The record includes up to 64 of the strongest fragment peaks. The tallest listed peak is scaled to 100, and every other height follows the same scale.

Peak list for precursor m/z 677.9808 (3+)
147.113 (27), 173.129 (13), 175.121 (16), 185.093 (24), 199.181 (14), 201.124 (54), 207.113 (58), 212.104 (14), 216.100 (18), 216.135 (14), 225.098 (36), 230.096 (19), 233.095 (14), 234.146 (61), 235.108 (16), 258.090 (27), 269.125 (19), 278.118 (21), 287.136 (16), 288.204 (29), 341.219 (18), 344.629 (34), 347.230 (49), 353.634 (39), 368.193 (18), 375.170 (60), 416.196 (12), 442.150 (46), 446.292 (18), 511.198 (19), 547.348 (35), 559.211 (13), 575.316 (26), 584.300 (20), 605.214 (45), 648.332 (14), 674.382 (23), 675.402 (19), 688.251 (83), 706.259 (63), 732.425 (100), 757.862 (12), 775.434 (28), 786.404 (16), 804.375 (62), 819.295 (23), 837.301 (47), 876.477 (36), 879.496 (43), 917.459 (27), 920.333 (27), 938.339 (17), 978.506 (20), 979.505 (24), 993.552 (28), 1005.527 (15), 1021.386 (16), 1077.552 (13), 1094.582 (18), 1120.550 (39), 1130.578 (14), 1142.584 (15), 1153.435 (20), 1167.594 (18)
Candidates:
#1 HSGC[Carbamidomethyl]YTMTTNFGQTVISK: 99%
Mods: carbamidomethylation on C4
Formula: C86H134N24O29S2
Theoretical neutral mass: 2030.9190 Da
Precursor error: +0.8 ppm
Matched intensity: 57%
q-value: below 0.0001
Measured neutral mass: 2030.921 Da
Residues whose order the peaks leave open: H1-S2, G3-C4, T9-N10
Annotation:
147.113 27 y1
173.129 13 internal TV-CO
175.121 16 unassigned
185.093 24 unassigned
199.181 14 unassigned
201.124 54 internal TV
207.113 58 unassigned
212.104 14 unassigned
216.100 18 internal TN
216.135 14 y2-H2O
225.098 36 b2
230.096 19 unassigned
233.095 14 internal TM
234.146 61 y2
235.108 16 unassigned
258.090 27 unassigned
269.125 19 internal GQT-H2O
278.118 21 unassigned
287.136 16 internal GQT
288.204 29 unassigned
341.219 18 unassigned
344.629 34 b6-H2O^2
347.230 49 y3
353.634 39 b6^2
368.193 18 unassigned
375.170 60 unassigned
416.196 12 unassigned
442.150 46 b4
446.292 18 y4
511.198 19 b9-H2O^2
547.348 35 y5
559.211 13 unassigned
575.316 26 unassigned
584.300 20 unassigned
605.214 45 b5
648.332 14 unassigned
674.382 23 unassigned
675.402 19 y6
688.251 83 b6-H2O
706.259 63 b6
732.425 100 y7
757.862 12 unassigned
775.434 28 unassigned
786.404 16 unassigned
804.375 62 unassigned
819.295 23 b7-H2O
837.301 47 b7
876.477 36 unassigned
879.496 43 y8
917.459 27 unassigned
920.333 27 b8-H2O
938.339 17 b8
978.506 20 unassigned
979.505 24 unassigned
993.552 28 unassigned
1005.527 15 unassigned
1021.386 16 b9-H2O
1077.552 13 y10-NH3
1094.582 18 y10
1120.550 39 unassigned
1130.578 14 unassigned
1142.584 15 unassigned
1153.435 20 b10
1167.594 18 unassigned

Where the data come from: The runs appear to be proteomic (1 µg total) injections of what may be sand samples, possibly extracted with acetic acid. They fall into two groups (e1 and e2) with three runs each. The enzyme used for digestion was trypsin. Fragmentation used: HCD.